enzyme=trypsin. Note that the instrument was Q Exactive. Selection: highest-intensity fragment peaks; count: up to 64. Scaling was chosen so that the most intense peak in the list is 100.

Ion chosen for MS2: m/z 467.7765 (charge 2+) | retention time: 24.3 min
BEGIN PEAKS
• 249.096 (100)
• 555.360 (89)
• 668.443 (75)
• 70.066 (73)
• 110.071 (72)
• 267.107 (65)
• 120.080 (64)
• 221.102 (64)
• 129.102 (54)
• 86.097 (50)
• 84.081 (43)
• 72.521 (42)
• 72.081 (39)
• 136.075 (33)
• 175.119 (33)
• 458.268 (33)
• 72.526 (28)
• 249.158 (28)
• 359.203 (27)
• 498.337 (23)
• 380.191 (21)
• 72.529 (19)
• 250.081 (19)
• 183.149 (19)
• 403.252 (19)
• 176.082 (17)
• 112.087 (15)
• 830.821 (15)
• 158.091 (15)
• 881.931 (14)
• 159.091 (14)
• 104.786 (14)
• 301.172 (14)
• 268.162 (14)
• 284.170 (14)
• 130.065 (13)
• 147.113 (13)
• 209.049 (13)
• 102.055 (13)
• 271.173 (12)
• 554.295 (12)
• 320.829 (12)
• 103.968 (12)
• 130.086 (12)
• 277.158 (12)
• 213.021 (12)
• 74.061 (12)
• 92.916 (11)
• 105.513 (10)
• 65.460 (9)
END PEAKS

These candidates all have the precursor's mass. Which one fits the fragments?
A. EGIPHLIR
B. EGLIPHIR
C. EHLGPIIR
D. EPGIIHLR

The peptide is EHLGPIIR (C). For the b and y ions, the match counts are 2 for A, 2 for B, 7 for C and 2 for D.

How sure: firm
Peak identities: b2-H2O = 249.10, y5 = 555.36, y6 = 668.44, P immonium = 70.07, H immonium = 110.07, b2 = 267.11, L/I immonium = 86.10, y1 = 175.12, y4 = 498.34, b3 = 380.19, y7++ = 403.25, R-NH3 immonium = 112.09, y1-NH3 = 158.09, LGP internal = 268.16, a1 = 102.06, y2-NH3 = 271.17